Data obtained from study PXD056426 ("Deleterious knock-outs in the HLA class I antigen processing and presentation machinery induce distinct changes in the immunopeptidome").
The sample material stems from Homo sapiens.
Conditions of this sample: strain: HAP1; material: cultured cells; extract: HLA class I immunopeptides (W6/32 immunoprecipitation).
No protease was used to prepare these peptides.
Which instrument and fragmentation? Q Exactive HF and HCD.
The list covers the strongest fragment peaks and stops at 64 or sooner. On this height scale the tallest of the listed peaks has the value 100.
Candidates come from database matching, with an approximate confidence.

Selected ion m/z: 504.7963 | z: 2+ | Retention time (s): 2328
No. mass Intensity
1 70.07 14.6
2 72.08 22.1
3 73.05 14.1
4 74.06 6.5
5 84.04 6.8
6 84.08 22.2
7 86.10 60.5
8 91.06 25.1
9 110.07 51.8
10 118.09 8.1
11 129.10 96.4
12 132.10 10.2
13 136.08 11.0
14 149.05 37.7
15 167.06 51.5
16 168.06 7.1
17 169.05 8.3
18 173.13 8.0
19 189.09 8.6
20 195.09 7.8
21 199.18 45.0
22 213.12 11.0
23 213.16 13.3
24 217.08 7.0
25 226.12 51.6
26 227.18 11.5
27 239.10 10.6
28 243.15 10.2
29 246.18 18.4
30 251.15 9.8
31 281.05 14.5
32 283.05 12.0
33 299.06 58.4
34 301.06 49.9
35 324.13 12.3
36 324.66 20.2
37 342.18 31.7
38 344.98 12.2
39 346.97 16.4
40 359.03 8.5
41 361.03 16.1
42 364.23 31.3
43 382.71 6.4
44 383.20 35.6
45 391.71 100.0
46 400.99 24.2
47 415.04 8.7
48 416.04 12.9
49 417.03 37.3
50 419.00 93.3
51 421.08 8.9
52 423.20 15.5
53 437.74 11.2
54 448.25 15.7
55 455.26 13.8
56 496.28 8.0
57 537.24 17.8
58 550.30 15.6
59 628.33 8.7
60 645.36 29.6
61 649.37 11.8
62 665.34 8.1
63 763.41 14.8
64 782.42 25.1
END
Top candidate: ILHGEVNKV (confidence 0.99)
Formula: C45H77N13O13 | Calculated monoisotopic mass: 1007.5764 Da | Mass error: +1.7 ppm | Intensity explained: 40% | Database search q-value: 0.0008 | Measured neutral mass: 1007.578 Da | Order not fixed by the main ion series: G4-E5
Interpreted peaks:
72.08	V immonium
84.04	E-H2O immonium
84.08	K-NH3 immonium
86.10	L/I immonium
110.07	H immonium
118.09	y1
199.18	a2
227.18	b2
246.18	y2
324.13	HGE internal
364.23	b3
382.71	y7-H2O^2
383.20	y7-NH3^2
391.71	y7^2
423.20	HGEV internal
437.74	b8-NH3^2
448.25	y8^2
496.28	precursor-NH3^2
550.30	b5
628.33	y6-NH3
645.36	y6
649.37	b6
763.41	b7
782.42	y7